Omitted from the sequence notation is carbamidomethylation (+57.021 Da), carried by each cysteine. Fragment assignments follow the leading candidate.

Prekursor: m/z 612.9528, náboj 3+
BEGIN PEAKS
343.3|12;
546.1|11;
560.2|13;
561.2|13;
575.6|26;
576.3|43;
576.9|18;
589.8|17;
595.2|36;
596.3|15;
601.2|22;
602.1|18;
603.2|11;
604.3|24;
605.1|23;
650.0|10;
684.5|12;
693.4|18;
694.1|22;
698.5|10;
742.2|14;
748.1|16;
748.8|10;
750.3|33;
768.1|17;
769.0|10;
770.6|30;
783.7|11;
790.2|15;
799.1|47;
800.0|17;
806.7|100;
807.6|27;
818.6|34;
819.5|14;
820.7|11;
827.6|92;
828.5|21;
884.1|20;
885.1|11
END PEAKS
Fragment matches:
- y3, 343.3
- b15 2+, 748.1
- b7, 750.3
- b16 2+, 783.7
- y8, 818.6
- y8 isotope, 819.5
Likeliest peptide: DFETGEAAVVDTGMAAPR (possible, 60%)
Precursor neutral mass: 1835.837 Da

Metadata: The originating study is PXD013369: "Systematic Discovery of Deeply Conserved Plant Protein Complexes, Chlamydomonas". The analysed material came from Chlamydomonas reinhardtii. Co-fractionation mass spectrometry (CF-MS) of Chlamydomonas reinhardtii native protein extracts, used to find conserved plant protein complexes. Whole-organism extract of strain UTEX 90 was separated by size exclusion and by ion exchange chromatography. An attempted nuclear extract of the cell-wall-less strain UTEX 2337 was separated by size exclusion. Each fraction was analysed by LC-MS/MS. Sample details: run type: fraction series; strain: UTEX 2337 (cell wall-less); material: whole cells; extract: nuclear extract (CelLytic PN kit); method: size exclusion fractionation (BioSep-SEC-s4000), Orbitrap Fusion; fraction: 27. Proteins were cut into peptides with trypsin. Expect fragment mass errors of up to 0.5 m/z.